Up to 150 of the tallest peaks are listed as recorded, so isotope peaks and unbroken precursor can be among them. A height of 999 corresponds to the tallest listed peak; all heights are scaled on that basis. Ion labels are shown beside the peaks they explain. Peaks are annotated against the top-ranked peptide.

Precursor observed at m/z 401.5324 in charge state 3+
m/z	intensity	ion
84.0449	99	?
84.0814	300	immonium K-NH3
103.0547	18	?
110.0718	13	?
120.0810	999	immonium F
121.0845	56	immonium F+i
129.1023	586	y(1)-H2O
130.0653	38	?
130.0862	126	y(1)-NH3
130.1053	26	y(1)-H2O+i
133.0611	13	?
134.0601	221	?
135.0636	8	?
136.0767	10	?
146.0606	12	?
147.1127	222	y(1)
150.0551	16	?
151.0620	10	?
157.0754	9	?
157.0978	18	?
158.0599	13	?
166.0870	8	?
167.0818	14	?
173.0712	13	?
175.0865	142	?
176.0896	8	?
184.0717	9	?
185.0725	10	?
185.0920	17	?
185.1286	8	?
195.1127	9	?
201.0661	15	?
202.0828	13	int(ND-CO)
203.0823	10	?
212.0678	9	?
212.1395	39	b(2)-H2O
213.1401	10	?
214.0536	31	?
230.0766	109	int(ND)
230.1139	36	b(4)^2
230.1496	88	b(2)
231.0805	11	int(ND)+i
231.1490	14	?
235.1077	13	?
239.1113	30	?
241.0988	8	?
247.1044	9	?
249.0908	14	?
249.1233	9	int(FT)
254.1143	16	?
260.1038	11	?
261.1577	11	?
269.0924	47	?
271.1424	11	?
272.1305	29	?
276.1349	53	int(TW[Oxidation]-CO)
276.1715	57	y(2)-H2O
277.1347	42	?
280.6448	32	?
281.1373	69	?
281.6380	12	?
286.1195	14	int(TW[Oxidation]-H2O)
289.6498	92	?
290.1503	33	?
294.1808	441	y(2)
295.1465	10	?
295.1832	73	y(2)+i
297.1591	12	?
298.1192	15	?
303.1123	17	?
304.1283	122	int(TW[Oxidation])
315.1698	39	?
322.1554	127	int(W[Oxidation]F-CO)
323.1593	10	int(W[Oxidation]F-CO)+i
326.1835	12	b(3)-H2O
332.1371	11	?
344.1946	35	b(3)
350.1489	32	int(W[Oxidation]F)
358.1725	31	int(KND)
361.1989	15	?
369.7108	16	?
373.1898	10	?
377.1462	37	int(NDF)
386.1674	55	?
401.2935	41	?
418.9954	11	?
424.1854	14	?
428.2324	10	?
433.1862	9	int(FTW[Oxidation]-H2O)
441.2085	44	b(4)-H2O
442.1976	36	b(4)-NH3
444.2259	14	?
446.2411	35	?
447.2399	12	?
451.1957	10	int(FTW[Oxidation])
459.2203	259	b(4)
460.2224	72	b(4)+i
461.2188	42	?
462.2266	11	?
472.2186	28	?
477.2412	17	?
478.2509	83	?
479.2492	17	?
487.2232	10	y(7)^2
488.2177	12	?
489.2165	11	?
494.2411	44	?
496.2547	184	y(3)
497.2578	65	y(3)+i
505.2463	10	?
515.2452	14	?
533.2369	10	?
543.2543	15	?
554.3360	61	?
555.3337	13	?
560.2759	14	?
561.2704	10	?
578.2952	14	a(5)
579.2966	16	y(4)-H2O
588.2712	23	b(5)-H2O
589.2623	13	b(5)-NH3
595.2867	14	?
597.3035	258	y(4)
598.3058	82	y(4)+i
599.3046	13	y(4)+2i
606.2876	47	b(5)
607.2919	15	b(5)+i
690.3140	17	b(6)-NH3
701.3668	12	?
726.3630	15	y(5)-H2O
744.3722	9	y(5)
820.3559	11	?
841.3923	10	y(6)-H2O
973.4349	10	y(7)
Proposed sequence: TKNDFTW[Oxidation]FK
Match confidence: 90%
Other candidates: none in contention
PTMs: oxidation on W7
Calculated mass: 1201.5768 Da
Mass error: -1.2 ppm
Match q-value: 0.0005
Protein's organism: Homo sapiens

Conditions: Taxon: Homo sapiens. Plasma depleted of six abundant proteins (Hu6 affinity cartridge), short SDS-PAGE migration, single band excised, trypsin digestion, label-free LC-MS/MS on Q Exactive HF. Sample details: material: depleted plasma; treatment: adalimumab; clinical group: axial spondyloarthritis, non-responder. Digest: trypsin. Which instrument? Q Exactive HF.